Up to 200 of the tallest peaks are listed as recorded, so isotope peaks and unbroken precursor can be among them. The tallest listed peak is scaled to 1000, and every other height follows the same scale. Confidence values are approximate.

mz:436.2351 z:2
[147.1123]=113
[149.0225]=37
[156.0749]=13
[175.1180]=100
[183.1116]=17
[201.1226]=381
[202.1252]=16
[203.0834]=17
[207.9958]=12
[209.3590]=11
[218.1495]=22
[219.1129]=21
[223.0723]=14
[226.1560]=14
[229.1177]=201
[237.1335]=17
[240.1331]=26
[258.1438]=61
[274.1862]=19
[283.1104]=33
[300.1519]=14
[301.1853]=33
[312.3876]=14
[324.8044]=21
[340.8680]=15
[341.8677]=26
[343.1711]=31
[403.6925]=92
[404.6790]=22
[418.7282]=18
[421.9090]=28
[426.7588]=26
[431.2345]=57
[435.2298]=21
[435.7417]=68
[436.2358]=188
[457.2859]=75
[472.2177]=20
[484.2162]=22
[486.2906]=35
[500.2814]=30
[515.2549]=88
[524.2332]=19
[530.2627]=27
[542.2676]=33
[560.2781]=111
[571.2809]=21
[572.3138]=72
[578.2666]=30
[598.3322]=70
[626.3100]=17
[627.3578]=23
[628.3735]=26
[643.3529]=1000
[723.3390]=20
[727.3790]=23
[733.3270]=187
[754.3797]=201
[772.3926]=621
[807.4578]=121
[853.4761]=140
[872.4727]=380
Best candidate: VEADRPGK (very strong)
Elemental formula: C36H62N12O13
Calculated mass: 870.4559 Da
Mass error: -0.3 ppm
Order not fixed by the main ion series: P6-G7
Assigned peaks:
y1 147.1123
a2 201.1226
a2 iso1 202.1252
b2 229.1177
b3 300.1519
y3 301.1853
int(ADR) 343.1711
precursor++ 436.2358
y4 457.2859
b5 571.2809
y5 572.3138
y6 643.3529
y7-H2O 754.3797
y7 772.3926

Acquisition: The biological material was derived from Homo sapiens. The study develops a BioID proximity-labelling design for endogenous p53 in which a T2A-BirA* module is knocked into the TP53 locus and a base editor converts T2A cleavage into a p53-BirA* fusion, giving isogenic control and bait populations. Endogenous-design samples are compared with forced overexpression of p53-BirA* and parental controls by label-free quantification after doxorubicin treatment, in biological triplicate. The sample: strain: HCT116; material: cells; treatment: doxorubicin and biotin; dose: doxorubicin 1 µM; biotin 50 µM; time: 24 h; medium: McCoy's 5A with dialyzed FBS; extract: streptavidin enrichment of biotinylated proteins. Protease for the digest: trypsin. Instrument of acquisition: Q Exactive. Charge deconvolution was applied to those fragments whose charge was readable.